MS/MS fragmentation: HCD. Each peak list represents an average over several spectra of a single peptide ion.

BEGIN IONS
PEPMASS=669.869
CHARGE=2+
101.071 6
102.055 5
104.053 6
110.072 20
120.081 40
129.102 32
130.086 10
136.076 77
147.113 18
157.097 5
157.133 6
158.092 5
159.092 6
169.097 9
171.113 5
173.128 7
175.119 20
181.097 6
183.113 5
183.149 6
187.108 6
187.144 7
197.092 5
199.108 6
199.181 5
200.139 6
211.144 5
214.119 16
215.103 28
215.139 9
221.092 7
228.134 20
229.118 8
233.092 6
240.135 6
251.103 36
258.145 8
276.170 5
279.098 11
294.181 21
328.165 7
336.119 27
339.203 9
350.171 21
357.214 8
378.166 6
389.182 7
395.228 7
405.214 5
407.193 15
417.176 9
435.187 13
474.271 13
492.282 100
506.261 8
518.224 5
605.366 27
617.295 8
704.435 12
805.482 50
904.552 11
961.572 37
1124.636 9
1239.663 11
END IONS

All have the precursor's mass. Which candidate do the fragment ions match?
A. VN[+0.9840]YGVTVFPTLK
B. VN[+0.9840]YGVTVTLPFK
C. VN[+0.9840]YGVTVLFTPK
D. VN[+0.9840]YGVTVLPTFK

The answer is VN[+0.9840]YGVTVLPTFK, option D.

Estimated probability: 99%
Fragment assignments:
y4	492.282
Imm-Y	136.076
y7	805.482
Imm-F	120.081
y9	961.572
internal N[+0.9840]Y-CO	251.103
y1-H2O	129.102
b2	215.103
internal N[+0.9840]YG	336.119
y5	605.366
a3	350.171
y2	294.181
y1	147.113
a4	407.193
b4	435.187
y4-H2O	474.271
y6	704.435
internal N[+0.9840]Y	279.098
y8	904.552
y11	1239.663
y1-NH3	130.086
y10	1124.636
b4-H2O	417.176
b6-H2O	617.295
internal GVTV	357.214
internal GVT	258.145
y3	395.228
internal YG	221.092
internal GVT-H2O	240.135
internal PT	199.108
a2	187.108
internal LP-CO	183.149
b3	378.166
internal PT-H2O	181.097
b2-H2O	197.092
y2-H2O	276.170
internal PT-CO	171.113
internal GV	157.097
internal LP	211.144